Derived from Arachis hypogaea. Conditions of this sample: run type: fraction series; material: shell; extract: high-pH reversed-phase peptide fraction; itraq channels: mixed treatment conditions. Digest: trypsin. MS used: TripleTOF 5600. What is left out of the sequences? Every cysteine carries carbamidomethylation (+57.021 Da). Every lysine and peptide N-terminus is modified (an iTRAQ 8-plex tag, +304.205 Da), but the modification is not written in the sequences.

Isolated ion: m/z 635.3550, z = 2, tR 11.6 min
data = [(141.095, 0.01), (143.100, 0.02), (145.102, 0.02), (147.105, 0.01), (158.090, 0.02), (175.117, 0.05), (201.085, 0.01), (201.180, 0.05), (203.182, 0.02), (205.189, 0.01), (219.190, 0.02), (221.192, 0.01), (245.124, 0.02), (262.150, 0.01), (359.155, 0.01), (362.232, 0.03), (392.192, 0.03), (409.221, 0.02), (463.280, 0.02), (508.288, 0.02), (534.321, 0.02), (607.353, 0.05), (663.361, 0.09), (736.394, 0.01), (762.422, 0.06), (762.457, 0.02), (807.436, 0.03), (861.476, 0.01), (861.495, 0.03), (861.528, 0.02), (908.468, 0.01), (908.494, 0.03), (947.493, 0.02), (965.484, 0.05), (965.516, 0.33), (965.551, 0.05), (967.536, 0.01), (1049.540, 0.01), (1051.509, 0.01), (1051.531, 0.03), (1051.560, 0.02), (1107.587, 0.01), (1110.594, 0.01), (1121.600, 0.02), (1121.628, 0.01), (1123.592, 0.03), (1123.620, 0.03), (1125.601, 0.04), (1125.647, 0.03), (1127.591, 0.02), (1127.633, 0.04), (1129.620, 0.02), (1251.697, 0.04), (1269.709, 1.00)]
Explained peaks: y1 at 175.117 | y2 at 262.150 | y3 at 409.221 | y4 at 508.288 | y5 at 607.353 | y6 at 736.394 | y7 at 807.436 | y8 at 908.494 | b1 at 362.232 | b2 at 463.280 | b3 at 534.321 | b4 at 663.361 | b5 at 762.422 | b6 at 861.495 | y1-NH3 at 158.090 | y2-NH3 at 245.124 | y3-NH3 at 392.192 | prec at 1269.709
Best hit: GTAEVVFSR
Match confidence: 99%
Not ruled out: n/a
Modifications: only the fixed ones | Precursor mass error: -6.1 ppm | Intensity explained: 59% | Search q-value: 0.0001 | Measured neutral mass: 1268.695 Da | Order not shown by the fragments: none